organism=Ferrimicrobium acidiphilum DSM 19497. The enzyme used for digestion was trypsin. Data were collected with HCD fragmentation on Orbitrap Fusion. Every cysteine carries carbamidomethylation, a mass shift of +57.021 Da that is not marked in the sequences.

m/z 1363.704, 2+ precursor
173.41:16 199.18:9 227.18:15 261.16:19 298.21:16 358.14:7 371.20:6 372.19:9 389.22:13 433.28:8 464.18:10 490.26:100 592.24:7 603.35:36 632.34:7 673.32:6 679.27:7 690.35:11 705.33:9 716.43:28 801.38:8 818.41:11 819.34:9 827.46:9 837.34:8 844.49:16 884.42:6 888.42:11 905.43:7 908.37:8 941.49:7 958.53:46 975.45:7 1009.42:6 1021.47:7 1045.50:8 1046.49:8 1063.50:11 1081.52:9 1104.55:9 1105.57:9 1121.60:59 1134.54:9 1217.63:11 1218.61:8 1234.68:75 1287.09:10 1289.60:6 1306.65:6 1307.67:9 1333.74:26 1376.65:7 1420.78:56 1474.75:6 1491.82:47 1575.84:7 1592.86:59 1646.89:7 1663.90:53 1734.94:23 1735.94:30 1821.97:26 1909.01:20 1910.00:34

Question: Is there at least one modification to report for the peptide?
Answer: Modifications to report: none.

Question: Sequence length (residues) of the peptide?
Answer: Residue count: 25.

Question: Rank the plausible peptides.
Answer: LIAYNDQSSAATASVLYNQLITQNK
How sure: 0.99

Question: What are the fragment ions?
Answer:
a2: 199.18
b2: 227.18
y2: 261.16
b3: 298.21
int NDQ: 358.14
y3-H2O: 371.20
y3-NH3: 372.19
y3: 389.22
int AYND: 464.18
y4: 490.26
y5: 603.35
b6-NH3: 673.32
b6: 690.35
y6: 716.43
b7-NH3: 801.38
b7: 818.41
y7-NH3: 827.46
y7: 844.49
b8-NH3: 888.42
b8: 905.43
y8: 958.53
b9-NH3: 975.45
b10-H2O: 1045.50
b10-NH3: 1046.49
b10: 1063.50
y9: 1121.60
b11: 1134.54
y10: 1234.68
b13-NH3: 1289.60
y11: 1333.74
b14-NH3: 1376.65
y12: 1420.78
y13: 1491.82
y14-NH3: 1575.84
y14: 1592.86
y15-NH3: 1646.89
y15: 1663.90
y16: 1734.94
y16 M+1: 1735.94
y17: 1821.97
y18: 1909.01
y18 M+1: 1910.00

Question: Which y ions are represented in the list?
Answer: y2, y3, y4, y5, y6, y7, y8, y9, y10, y11, y12, y13, y14, y15, y16, y17 and y18.